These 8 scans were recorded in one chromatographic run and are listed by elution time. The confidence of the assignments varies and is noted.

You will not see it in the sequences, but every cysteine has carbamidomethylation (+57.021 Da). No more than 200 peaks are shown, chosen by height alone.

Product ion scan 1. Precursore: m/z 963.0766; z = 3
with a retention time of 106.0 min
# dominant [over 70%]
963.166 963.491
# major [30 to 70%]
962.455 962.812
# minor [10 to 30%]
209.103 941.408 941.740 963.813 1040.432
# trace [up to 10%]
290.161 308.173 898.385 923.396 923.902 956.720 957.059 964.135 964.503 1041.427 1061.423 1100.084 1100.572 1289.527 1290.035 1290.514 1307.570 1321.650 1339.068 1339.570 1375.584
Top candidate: HAVWCQEEPMNQGAWYSSQHHM(+15.99)R selected as M+2 (possible, 60%) or anything else (possible, 40%)
Peak identities: 209.103: b2; 290.161: b3-H2O; 308.173: b3; 898.385: y7; 923.396: y15^2+; 923.902: y15^2+ iso1; 956.720: precursor-NH3^3+; 957.059: precursor-NH3^3+ iso1; 1040.432: b8; 1041.427: b8 iso1; 1289.527: y20^2+; 1290.035: y20^2+ iso1; 1339.068: y21^2+; 1339.570: y21^2+ iso1; 1375.584: y11

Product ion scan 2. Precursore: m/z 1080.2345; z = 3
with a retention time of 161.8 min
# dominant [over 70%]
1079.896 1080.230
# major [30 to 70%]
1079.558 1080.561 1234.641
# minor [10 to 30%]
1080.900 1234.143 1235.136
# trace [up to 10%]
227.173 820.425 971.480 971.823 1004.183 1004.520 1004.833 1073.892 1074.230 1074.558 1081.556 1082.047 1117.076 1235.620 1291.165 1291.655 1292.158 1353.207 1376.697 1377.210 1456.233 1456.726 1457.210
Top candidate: ILVCGLNPHAGEGGHLGREEIDIIEPTLAR selected as M+2 (possible, 55%) or ILVCGLN(+0.98)PHAGEGGHLGREEIDIIEPTLAR selected as M+1 (unlikely, 5%) or anything else (possible, 40%)
Peak identities (first sequence): 227.173: b2; 1004.183: y28^3+; 1004.520: b9; 1073.892: precursor-NH3^3+; 1074.230: precursor-NH3^3+ iso1; 1074.558: precursor-NH3^3+ iso2; 1117.076: y21^2+; 1234.143: y23^2+; 1234.641: y23^2+ iso1; 1235.136: y23^2+ iso2; 1291.165: y24^2+; 1456.233: y27^2+; 1456.726: y27^2+ iso1

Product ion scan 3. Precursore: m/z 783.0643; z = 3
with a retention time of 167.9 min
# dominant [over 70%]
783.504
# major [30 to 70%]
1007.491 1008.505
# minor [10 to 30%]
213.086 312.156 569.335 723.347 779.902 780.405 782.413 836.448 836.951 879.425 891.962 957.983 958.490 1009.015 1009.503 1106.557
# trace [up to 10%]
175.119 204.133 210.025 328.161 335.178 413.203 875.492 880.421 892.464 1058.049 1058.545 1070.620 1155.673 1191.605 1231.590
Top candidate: ETVTDQLLEDQVHKNIFMGK selected as M+2 (probable, 90%)
Peak identities: 204.133: y2; 213.086: b2-H2O; 312.156: b3-H2O; 335.178: y3; 413.203: b4-H2O; 723.347: y12^2+; 779.902: y13^2+; 780.405: y13^2+ iso1; 836.448: y14^2+; 836.951: y14^2+ iso1; 891.962: y15-NH3^2+; 892.464: y15-NH3^2+ iso1; 957.983: y16^2+; 958.490: y16^2+ iso1; 1008.505: y17^2+; 1009.015: y17^2+ iso1; 1058.049: y18^2+; 1058.545: y18^2+ iso1

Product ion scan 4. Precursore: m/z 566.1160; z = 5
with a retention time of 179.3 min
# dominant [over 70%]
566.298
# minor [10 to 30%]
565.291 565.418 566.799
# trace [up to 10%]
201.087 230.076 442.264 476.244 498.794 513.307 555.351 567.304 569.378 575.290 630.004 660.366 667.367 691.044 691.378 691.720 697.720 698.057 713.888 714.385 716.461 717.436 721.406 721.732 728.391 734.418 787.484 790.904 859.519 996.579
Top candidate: AKELLAEALSHDNPQVIHSSLQLALK selected as M+1 (probable, 85%) or anything else (unlikely, 15%)
Peak identities: 442.264: b4; 498.794: y9^2+; 555.351: b5; 667.367: y18^3+; 691.044: y19^3+; 691.378: y19^3+ iso1; 859.519: y8; 996.579: y9

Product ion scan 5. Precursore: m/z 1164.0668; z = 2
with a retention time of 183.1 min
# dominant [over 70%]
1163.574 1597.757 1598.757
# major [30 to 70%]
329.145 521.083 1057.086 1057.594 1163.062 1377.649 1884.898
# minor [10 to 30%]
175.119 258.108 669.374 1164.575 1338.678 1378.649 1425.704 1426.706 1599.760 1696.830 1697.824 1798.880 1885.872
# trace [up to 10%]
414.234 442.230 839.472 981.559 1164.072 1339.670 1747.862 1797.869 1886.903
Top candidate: AGEAISTVGDSGGQDAAGLYFAIR selected as M+1 (confident, 99%)
Peak identities: 175.119: y1; 258.108: b3; 329.145: b4; 414.234: a5; 442.230: b5; 669.374: y5; 839.472: y7; 981.559: y9; 1163.574: precursor^2+; 1164.072: precursor^2+ iso1; 1164.575: precursor^2+ iso2; 1338.678: y13; 1339.670: y13 iso1; 1425.704: y14; 1426.706: y14 iso1; 1597.757: y16; 1598.757: y16 iso1; 1599.760: y16 iso2; 1696.830: y17; 1697.824: y17 iso1; 1797.869: y18; 1798.880: y18 iso1; 1884.898: y19

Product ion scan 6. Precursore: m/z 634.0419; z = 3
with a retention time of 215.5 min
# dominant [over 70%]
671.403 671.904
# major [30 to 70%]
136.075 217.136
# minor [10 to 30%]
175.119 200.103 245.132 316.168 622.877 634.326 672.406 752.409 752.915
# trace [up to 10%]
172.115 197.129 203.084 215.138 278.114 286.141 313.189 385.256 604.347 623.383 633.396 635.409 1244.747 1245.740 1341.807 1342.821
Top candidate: MLAQLPPALQSLHLPLR selected as M+2 (probable, 90%)
Peak identities: 175.119: y1; 200.103: internal-AQ; 217.136: a2; 245.132: b2; 313.189: internal-LAQ; 316.168: b3; 385.256: y3; 622.877: y11^2+; 623.383: y11^2+ iso1; 671.403: y12^2+; 671.904: y12^2+ iso1; 672.406: y12^2+ iso2; 1244.747: y11; 1245.740: y11 iso1; 1341.807: y12; 1342.821: y12 iso1

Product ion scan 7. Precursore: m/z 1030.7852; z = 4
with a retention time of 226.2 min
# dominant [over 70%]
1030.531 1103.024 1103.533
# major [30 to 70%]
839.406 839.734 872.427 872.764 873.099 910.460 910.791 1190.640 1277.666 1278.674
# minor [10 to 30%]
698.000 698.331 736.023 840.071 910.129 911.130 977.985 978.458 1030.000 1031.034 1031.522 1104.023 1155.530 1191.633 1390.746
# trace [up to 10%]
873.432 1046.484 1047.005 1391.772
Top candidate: VRESSYLTREELFDNDHIPVDVLISPEQVVTNYIK selected as M+2 (possible, 60%) or anything else (possible, 40%)
Peak identities: 698.000: b17^3+; 698.331: b17^3+ iso1; 839.406: b21^3+; 839.734: b21^3+ iso1; 840.071: b21^3+ iso2; 872.427: b22^3+; 872.764: b22^3+ iso1; 873.099: b22^3+ iso2; 873.432: b22^3+ iso3; 910.129: b23^3+; 910.460: b23^3+ iso1; 910.791: b23^3+ iso2; 911.130: b23^3+ iso3; 1046.484: b17^2+; 1103.024: b18^2+; 1103.533: b18^2+ iso1; 1190.640: y10; 1191.633: y10 iso1; 1277.666: y11; 1278.674: y11 iso1; 1390.746: y12

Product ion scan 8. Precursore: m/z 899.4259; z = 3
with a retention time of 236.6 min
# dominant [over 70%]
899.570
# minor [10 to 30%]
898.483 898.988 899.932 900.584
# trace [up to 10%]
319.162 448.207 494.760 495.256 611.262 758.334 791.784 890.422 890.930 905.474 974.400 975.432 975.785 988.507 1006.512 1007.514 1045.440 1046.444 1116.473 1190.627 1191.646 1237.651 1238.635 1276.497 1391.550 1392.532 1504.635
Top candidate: AGYKLGTDVTLALDCAASEFYEDGK selected as M+2 (confident, 99%)
Peak identities: 319.162: y3; 448.207: y4; 494.760: b10-H2O^2+; 611.262: y5; 758.334: y6; 905.474: b9; 974.400: y8; 988.507: b10-H2O; 1006.512: b10; 1007.514: b10 iso1; 1045.440: y9; 1046.444: y9 iso1; 1116.473: y10; 1190.627: b12; 1276.497: y11; 1391.550: y12; 1504.635: y13

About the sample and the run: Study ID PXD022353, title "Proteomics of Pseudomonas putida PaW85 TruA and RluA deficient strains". The sample originates from Pseudomonas putida KT2440. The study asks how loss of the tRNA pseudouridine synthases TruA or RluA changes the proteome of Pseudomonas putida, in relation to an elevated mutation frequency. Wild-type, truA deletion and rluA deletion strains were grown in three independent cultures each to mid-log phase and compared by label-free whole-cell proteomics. Sample conditions: strain: PaW85 (KT2440 isogenic); material: whole cells; genotype: wild type; medium: M9 glucose + casamino acids; time: mid-log phase. The enzyme used for digestion was trypsin. Data acquired on LTQ Orbitrap XL.